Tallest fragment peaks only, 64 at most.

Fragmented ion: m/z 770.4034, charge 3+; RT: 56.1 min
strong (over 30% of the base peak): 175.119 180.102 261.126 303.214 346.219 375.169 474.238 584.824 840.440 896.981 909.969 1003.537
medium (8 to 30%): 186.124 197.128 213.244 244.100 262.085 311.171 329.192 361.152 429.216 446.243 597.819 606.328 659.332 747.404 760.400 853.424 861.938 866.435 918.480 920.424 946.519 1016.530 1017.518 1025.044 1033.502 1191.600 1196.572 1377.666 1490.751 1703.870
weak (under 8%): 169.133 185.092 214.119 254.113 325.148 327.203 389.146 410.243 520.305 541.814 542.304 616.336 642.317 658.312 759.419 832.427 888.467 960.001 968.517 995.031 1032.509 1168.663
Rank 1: no confident match
Measured neutral mass: 2308.188 Da

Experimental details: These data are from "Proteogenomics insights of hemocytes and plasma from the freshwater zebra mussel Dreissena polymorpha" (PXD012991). The sample comes from Dreissena polymorpha. The protein sample was treated with trypsin for digestion. Measured on Q Exactive.